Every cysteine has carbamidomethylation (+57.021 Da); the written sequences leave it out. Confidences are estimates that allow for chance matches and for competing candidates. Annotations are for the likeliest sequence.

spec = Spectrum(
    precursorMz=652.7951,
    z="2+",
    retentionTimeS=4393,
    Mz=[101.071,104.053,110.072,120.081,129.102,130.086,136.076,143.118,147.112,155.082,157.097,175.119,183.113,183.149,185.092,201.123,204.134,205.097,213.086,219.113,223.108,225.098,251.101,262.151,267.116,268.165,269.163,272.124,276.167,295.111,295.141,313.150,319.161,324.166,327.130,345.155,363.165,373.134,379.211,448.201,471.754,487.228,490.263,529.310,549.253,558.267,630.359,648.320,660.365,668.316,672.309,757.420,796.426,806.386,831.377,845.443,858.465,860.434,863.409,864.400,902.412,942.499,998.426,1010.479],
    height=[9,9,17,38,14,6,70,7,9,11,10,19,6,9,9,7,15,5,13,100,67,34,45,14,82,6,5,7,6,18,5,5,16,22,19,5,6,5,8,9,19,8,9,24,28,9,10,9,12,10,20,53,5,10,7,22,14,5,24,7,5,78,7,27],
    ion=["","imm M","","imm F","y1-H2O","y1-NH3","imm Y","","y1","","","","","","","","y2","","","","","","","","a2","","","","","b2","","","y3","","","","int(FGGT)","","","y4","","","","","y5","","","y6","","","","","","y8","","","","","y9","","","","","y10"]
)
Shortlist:
#1 YMFGGTVTEDGK | very strong
Calculated mass: 1303.5755 Da; Matched intensity: 33%; Protein: Prolyl endopeptidase (LOC100812955, A0A0R0GGG0); Protein positions: 275-286; Measured neutral mass: 1303.576 Da
Probably mixed in: SHVYANPDNVTPGIVESR (3+, m/z 652.33): 175.119 is y1, 225.098 is b2, 262.151 is y2, 324.166 is b3, 487.228 is b4, 490.263 is y4, 558.267 is b5, 660.365 is y6, 672.309 is b6, 757.420 is y7, 858.465 is y8, 998.426 is b9

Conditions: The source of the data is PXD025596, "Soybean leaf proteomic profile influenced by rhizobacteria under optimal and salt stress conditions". The sample was obtained from Glycine max. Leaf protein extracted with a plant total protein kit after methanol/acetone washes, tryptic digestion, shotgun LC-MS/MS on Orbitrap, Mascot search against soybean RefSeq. Experimental condition: material: leaf; setting: growth chamber, vermiculite; time: 28 days after planting. Cleavage enzyme: trypsin. MS instrument: Q Exactive HF.